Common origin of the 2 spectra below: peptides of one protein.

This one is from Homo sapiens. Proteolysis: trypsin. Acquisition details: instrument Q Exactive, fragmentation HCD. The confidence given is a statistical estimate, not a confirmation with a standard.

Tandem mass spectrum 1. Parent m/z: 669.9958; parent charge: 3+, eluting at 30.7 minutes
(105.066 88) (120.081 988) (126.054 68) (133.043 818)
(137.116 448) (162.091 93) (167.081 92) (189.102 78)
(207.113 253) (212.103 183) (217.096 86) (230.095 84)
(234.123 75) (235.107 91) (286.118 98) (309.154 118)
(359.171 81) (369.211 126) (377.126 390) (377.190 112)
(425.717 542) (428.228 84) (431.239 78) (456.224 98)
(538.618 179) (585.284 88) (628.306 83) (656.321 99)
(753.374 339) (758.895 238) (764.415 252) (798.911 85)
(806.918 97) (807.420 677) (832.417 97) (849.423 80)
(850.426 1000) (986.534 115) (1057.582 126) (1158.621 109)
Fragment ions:
| m/z | ion |
|---|---|
| 369.21 | y3+ |
| 585.28 | y5+ |
| 656.32 | y6+ |
| 753.37 | y7+ |
| 377.19 | y7++ |
| 850.43 | y8+ |
| 425.72 | y8++ |
| 986.53 | y9+ |
| 1057.58 | y10+ |
| 1158.62 | y11+ |
| 758.90 | y14++ |
| 807.42 | y15++ |
| 538.62 | y15+++ |
| 235.11 | b2+ |
| 628.31 | b11++ |
| 832.42 | y8-H2O+ |
| 798.91 | y15-NH3++ |
| 217.10 | b2-H2O+ |
| 377.13 | b3-H2O+ |
| 207.11 | a2+ |
| 212.10 | internal PN |
| 309.15 | internal PPN |
| 359.17 | internal PNF |
| 456.22 | internal PPNF |
| 120.08 | immonium F |
| 133.04 | immonium C(cam) |
Proposed peptide: FSC(+57.02)PPNFTAK(+8.01)PPASESPR(+10.01) (confidence 99%)

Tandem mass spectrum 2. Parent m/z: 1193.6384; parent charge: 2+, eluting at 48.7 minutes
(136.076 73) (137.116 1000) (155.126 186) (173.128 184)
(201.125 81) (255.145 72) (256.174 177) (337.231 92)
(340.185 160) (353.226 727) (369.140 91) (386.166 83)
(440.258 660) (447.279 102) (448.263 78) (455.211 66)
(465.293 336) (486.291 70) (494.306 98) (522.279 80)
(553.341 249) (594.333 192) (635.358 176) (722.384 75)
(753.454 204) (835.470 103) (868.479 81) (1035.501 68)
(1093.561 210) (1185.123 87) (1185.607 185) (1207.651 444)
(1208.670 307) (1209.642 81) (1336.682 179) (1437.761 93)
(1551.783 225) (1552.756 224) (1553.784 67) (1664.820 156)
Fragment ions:
| m/z | ion |
|---|---|
| 155.13 | y1+ |
| 256.17 | y2+ |
| 353.23 | y3+ |
| 440.26 | y4+ |
| 553.34 | y5+ |
| 753.45 | y7+ |
| 868.48 | y8+ |
| 1207.65 | y11+ |
| 1336.68 | y12+ |
| 1437.76 | y13+ |
| 1551.78 | y14+ |
| 1093.56 | y19++ |
| 201.13 | b2+ |
| 337.23 | b3+ |
| 465.29 | b4+ |
| 594.33 | b5+ |
| 722.38 | b6+ |
| 835.47 | b7+ |
| 137.12 | y1-H2O+ |
| 447.28 | b4-H2O+ |
| 448.26 | b4-NH3+ |
| 173.13 | a2+ |
| 1185.12 | p-NH3++ |
| 340.19 | internal EPL |
| 386.17 | internal QEQ |
| 455.21 | internal PLED |
Proposed peptide: TVK(+8.01)QEQINTEPLEDTVLSPTK(+8.01) (confidence 99%)

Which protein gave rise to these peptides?
DNA-directed RNA polymerase I subunit RPA34 (POLR1G, O15446).

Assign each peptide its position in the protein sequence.
FSCPPNFTAKPPASESPR (12-29), TVKQEQINTEPLEDTVLSPTK (268-288).

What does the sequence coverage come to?
8% (39 of 510 residues).